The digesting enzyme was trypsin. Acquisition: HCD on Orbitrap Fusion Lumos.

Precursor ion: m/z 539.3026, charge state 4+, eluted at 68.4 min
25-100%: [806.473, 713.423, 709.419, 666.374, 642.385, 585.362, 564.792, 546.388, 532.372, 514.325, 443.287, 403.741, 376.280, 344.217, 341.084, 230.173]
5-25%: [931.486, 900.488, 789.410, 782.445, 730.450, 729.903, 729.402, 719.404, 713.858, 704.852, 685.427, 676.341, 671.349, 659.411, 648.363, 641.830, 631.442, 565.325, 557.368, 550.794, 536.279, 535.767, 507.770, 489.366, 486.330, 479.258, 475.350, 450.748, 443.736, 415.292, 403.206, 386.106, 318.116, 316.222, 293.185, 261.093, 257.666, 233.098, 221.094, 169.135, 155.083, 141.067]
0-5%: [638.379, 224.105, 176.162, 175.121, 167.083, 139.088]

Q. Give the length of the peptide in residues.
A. Residue count: 19.

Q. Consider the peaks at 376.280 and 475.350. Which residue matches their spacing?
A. Delta = 99.070; match: valine (V) (residue mass 99.068).

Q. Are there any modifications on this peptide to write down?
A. Yes (a TMT 6/10/11-plex tag on the N-terminus and a TMT 6/10/11-plex tag on K19).

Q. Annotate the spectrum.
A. 376.280 = y1 | 475.350 = y2 | 532.372 = y3 | 631.442 = y4 | 316.222 = y4(2+) | 565.325 = b3 | 666.374 = b4 | 900.488 = b6 | 450.748 = b6(2+) | 479.258 = b7(2+) | 507.770 = b8(2+) | 536.279 = b9(2+) | 564.792 = b10(2+) | 641.830 = b12(2+) | 713.858 = b14(2+) | 648.363 = b4-H2O | 676.341 = b13-H2O(2+) | 704.852 = b14-H2O(2+) | 638.379 = a4 | 230.173 = tag ion

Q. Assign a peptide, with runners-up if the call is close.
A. [TMT6plex]-TFSTPHGGGGPGSGPVGVK[TMT6plex], 99%

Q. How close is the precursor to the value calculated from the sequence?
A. The calculated m/z equals 539.2982; accordingly, the error equals +8.3 ppm.

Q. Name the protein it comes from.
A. Probable glycine dehydrogenase (decarboxylating) subunit 2 (gcvPB, B8FT30), residues 273 to 291.